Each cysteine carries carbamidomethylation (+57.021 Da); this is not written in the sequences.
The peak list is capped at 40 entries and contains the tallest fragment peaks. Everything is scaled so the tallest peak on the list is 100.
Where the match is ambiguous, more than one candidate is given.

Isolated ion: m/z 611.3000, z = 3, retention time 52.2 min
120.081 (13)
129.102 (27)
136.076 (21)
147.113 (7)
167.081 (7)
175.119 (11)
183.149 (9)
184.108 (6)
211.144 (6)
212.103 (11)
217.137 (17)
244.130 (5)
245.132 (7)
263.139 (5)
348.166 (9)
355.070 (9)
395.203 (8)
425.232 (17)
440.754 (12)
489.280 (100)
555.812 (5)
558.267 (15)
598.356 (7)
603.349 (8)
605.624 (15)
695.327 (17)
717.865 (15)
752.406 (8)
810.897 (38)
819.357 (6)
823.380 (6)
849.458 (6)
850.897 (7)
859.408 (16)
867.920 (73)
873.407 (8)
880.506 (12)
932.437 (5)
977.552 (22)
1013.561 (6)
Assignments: Y immonium = 136.076; y1 = 175.119; a2 = 184.108; b2 = 212.103; y5^2+ = 348.166; y3 = 395.203; y4 = 558.267; precursor-NH3^3+ = 605.624; y5 = 695.327; y11^2+ = 717.865; y13^2+ = 810.897; y6 = 823.380; y14-NH3^2+ = 859.408; y14^2+ = 867.920
Sequences that fit: {"PNGEVRDQLQHYGYR": "secure, 99%"}
Mass error: +1.1 ppm
Matched intensity: 43%
Cleavages seen: 8 of 14
Source protein: Sushi domain-containing protein (A0A8C4NNZ1)
Residues: 620-634
Measured neutral mass: 1830.878 Da

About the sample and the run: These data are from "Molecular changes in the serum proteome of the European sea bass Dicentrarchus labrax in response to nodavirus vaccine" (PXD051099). The material is from Dicentrarchus labrax. Sample conditions: material: blood serum. Cleavage enzyme: trypsin. Instrument used: Orbitrap Exploris 480.